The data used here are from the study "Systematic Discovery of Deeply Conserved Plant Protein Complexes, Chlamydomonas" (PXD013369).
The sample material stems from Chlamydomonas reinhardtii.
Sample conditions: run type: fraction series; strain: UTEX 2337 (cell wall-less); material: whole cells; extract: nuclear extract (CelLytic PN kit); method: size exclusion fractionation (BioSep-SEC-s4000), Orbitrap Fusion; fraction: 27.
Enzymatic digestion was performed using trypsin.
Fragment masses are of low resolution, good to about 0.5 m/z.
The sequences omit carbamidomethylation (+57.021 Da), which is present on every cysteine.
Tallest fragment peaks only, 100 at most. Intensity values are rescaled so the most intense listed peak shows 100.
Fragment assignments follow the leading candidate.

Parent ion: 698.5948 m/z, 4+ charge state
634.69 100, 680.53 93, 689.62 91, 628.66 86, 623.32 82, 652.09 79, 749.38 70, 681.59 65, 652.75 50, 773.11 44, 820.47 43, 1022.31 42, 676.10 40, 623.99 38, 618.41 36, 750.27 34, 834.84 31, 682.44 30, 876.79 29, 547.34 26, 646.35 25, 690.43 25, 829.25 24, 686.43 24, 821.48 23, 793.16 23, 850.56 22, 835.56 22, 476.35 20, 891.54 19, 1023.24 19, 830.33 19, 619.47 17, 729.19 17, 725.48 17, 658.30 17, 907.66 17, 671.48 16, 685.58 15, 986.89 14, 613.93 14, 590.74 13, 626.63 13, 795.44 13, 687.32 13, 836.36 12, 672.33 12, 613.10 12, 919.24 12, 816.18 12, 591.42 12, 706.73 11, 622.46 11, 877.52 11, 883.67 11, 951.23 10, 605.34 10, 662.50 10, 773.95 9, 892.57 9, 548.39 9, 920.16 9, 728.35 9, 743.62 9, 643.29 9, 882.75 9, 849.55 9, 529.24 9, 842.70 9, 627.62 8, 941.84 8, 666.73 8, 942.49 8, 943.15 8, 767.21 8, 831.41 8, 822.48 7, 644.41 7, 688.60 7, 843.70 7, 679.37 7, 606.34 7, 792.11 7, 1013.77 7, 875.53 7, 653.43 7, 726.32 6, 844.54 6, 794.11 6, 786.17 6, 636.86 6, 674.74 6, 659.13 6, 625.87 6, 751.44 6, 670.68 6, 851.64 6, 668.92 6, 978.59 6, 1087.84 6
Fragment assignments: y4 at 476.35 | y5 at 547.34 | y6 at 618.41 | y7 at 749.38 | y8 at 820.47 | y9 at 891.54 | y10 at 978.59 | y13 2+ at 668.92 | b12 2+ at 628.66 | b14 2+ at 728.35 | b15 2+ at 793.16 | b16 2+ at 850.56 | b17 2+ at 907.66 | b18 2+ at 951.23 | b18 3+ at 634.69 | b20 2+ at 1022.31 | b23 3+ at 773.11 | b6-H2O at 679.37 | b8-H2O or b25 3+ at 849.55 | y5 isotope at 548.39 | y6 isotope at 619.47 | y7 isotope at 750.27 | y8 isotope at 821.48 | y9 isotope at 892.57
Leading candidate: HLVIPHLGASTEEAEDNSAAMAAETVK 0.99
Modified residues: none | Molecular formula: C118H191N33O43S | Precursor error: +0.2 ppm | Bonds covered: 11 of 26 | Source protein: Phosphoglycerate dehydrogenase (CHLRE_07g344400v5, A0A2K3DKV5) | Location: 361-387 | Protein's organism: Chlamydomonas reinhardtii | Neutral mass: 2790.350 Da | Order not shown by the fragments: H1-E12, E13-A14, E24-K27